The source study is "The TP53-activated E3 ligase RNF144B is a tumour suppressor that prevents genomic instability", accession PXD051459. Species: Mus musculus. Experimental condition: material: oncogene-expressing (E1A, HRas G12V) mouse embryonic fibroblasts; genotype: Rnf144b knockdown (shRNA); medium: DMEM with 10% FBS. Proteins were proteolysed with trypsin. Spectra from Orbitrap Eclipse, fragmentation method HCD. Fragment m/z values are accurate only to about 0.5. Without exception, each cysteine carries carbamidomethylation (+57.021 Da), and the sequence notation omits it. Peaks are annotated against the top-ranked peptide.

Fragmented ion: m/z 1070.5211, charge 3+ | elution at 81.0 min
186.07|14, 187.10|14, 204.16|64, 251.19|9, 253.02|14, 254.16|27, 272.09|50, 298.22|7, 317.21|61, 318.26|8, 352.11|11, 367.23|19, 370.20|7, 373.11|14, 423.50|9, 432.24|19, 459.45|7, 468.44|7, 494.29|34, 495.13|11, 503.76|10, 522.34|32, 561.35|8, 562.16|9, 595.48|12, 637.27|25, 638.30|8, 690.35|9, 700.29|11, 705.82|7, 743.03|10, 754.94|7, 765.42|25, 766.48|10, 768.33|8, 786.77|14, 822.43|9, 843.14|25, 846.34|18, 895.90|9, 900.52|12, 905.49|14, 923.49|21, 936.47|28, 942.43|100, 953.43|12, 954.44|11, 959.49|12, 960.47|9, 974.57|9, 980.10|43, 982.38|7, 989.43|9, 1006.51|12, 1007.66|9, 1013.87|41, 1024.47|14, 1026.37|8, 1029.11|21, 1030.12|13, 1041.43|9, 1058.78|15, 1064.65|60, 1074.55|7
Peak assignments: {"y2-H2O": 186.07, "y2-NH3": 187.10, "y2": 204.16, "b3-H2O": 254.16, "b3": 272.09, "y3": 317.21, "b4-H2O": 367.23, "y4": 432.24, "a5": 494.29, "b5": 522.34, "y5": 561.35, "b6": 637.27, "b6 iso1": 638.30, "y6": 690.35, "b13^2+": 705.82, "y12^2+": 743.03, "b7": 765.42, "b7 iso1": 766.48, "b8": 822.43, "y14^2+": 843.14, "y7": 846.34, "y15^2+": 900.52, "b9-H2O": 905.49, "b9": 923.49, "y24^3+ or y8-NH3": 942.43, "y8": 959.49, "y8 iso1": 960.47, "y25^3+": 980.10, "b10-H2O": 1006.51, "b10-H2O iso1": 1007.66, "y26^3+": 1013.87, "b10": 1024.47, "y17^2+": 1029.11}
Matches:
* AVTLHDQGTTQWADLSSQFYLREEDIGK via the M+1 peak [0.70]
* AVTLHDQGTTQ[Deamidated]WADLSSQFYLREEDIGK [0.10]
* AVTLHDQGTTQWADLSSQ[Deamidated]FYLREEDIGK [0.10]
Measured neutral mass: 3208.541 Da (M+1 peak)